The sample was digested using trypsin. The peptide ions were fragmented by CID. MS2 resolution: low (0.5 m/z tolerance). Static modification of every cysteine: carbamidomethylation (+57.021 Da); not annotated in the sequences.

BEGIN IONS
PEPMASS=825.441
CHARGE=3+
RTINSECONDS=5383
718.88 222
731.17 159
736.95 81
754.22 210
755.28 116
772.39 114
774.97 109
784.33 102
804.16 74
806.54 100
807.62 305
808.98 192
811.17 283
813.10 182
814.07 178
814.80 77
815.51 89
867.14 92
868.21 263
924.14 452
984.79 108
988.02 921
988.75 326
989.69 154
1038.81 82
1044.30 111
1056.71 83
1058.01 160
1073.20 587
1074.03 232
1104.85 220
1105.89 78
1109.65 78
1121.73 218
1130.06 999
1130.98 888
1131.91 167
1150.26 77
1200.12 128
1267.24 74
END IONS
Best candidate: SQNGIQLLLAAEQEAQHIVNAAR
How sure: 99%
Modifications: none; Chemical formula: C105H176N34O35; Calculated monoisotopic mass: 2473.3037 Da; Matched intensity: 41%; Order taken from the database: S1-Q2, G4-I5, L9-A10, E12-A15, Q16-R23
Identified fragments: 718.88: y13^2+ | 811.17: y15^2+ +LA | 924.14: y17^2+ +LL | 988.02: y18^2+ +Q | 1073.20: y20^2+ +GI | 1130.06: y21^2+ +N | 1109.65: b11 | 784.33: b15^2+ | 774.97: b15-H2O^2+